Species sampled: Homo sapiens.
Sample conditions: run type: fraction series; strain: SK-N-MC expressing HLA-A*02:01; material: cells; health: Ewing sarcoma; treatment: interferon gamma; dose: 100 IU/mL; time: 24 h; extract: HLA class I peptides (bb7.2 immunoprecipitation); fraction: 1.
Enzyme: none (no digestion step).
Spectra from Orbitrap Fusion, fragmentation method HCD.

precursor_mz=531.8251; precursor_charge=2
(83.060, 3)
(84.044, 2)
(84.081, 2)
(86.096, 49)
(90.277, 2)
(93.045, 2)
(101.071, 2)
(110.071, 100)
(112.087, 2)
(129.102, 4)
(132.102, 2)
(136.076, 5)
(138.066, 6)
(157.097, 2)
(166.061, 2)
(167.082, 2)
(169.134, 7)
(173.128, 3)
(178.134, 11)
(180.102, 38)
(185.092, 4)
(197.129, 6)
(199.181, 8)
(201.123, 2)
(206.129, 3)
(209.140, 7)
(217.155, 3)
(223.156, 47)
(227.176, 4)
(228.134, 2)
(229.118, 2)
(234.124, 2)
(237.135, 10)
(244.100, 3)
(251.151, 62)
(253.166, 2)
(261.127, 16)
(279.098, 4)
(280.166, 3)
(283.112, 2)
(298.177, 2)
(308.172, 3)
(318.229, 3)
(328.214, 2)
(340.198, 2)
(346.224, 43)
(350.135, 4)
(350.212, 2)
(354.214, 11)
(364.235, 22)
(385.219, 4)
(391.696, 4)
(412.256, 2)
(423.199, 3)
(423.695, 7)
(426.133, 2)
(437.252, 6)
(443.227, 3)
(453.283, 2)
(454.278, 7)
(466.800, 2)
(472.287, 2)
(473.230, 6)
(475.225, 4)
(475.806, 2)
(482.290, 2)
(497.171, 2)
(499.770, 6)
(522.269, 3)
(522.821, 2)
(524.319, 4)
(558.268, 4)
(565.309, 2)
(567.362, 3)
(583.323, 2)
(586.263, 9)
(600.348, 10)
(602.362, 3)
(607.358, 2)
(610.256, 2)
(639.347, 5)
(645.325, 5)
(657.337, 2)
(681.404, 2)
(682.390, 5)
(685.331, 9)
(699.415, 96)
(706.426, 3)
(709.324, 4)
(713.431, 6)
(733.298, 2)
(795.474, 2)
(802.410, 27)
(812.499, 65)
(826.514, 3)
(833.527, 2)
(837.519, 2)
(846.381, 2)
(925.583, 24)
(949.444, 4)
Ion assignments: 84.044 [immonium Q-NH3] | 86.096 [immonium L/I] | 101.071 [immonium Q] | 110.071 [immonium H] | 112.087 [immonium R-NH3] | 157.097 [internal PS-CO] | 167.082 [internal PS-H2O] | 173.128 [internal SL-CO] | 185.092 [internal PS] | 199.181 [internal LI-CO] | 201.123 [internal SL] | 223.156 [a2] | 227.176 [internal LI] | 228.134 [y2-H2O] | 229.118 [y2-NH3] | 251.151 [b2] | 280.166 [internal IPS-H2O] | 298.177 [internal IPS] | 346.224 [b3-H2O] | 350.212 [y6++] | 364.235 [b3] | 385.219 [y3-NH3] | 454.278 [internal PSLR] | 522.821 [parent-H2O++] | 602.362 [y5] | 681.404 [y6-H2O] | 682.390 [y6-NH3] | 699.415 [y6] | 795.474 [y7-NH3] | 812.499 [y7] | 925.583 [y8]
Top candidate: HLIPSLRQV
Estimated probability: 75%
Next best: HLLPSLRQV (prob. 20%)
These differ only by I and L, which have the same mass.
Further peaks fit a co-eluting peptide: LM(+15.99)YDAVHVV (2+), giving 217.155 [y2] | 261.127 [b2] | 354.214 [y3] | 453.283 [y4] | 524.319 [y5] | 610.256 [b5] | 639.347 [y6] | 709.324 [b6] | 802.410 [y7] | 846.381 [b7] | 949.444 [y8]